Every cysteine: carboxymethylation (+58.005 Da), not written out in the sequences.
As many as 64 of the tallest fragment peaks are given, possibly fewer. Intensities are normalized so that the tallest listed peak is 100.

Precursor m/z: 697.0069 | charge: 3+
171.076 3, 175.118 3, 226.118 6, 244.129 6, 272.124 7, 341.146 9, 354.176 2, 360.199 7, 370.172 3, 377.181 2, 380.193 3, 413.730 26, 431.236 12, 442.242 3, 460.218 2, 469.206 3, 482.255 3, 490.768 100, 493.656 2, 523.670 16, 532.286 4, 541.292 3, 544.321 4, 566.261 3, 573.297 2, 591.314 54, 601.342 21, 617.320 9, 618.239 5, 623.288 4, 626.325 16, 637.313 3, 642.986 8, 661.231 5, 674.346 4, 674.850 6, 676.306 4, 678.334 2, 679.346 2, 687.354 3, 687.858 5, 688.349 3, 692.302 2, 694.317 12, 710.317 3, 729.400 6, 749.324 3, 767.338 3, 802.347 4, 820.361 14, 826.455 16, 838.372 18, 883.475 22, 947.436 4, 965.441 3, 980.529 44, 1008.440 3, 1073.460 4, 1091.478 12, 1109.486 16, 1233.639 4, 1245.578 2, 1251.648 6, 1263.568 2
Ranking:
* GSPGADGPAGAP(+15.99)GTPGPQGIAGQR (75%)
What each peak is:
171.076 3 "internal-P(+15.99)G", 175.118 3 "y1", 226.118 6 "internal-PQ", 244.129 6 "?", 272.124 7 "internal-P(+15.99)GT", 341.146 9 "internal-PGAD", 354.176 2 "?", 360.199 7 "y3", 370.172 3 "b5", 377.181 2 "?", 380.193 3 "internal-PGPQ", 413.730 26 "y8++", 431.236 12 "y4", 442.242 3 "y9++", 460.218 2 "?", 469.206 3 "?", 482.255 3 "y10-NH3++", 490.768 100 "y10++", 493.656 2 "?", 523.670 16 "?", 532.286 4 "y11-H2O++", 541.292 3 "y11++", 544.321 4 "y5", 566.261 3 "?", 573.297 2 "?", 591.314 54 "?", 601.342 21 "y6", 617.320 9 "y13-H2O++", 618.239 5 "?", 623.288 4 "?", 626.325 16 "y13++", 637.313 3 "?", 642.986 8 "?", 661.231 5 "?", 674.346 4 "?", 674.850 6 "?", 676.306 4 "?", 678.334 2 "?", 679.346 2 "?", 687.354 3 "?", 687.858 5 "?", 688.349 3 "?", 692.302 2 "b9-H2O", 694.317 12 "?", 710.317 3 "b9", 729.400 6 "y7", 749.324 3 "b10-H2O", 767.338 3 "b10", 802.347 4 "?", 820.361 14 "b11-H2O", 826.455 16 "y8", 838.372 18 "b11", 883.475 22 "y9", 947.436 4 "?", 965.441 3 "?", 980.529 44 "y10", 1008.440 3 "b13", 1073.460 4 "?", 1091.478 12 "b14-H2O", 1109.486 16 "b14", 1233.639 4 "y13-H2O", 1245.578 2 "?", 1251.648 6 "y13", 1263.568 2 "b16"

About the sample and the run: Taxonomy: Sus scrofa. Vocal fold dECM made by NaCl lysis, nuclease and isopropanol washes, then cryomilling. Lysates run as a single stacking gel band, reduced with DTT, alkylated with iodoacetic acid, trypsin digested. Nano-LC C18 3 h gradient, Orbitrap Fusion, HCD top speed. Peptides were generated by digestion with trypsin. MS instrument: Orbitrap Fusion.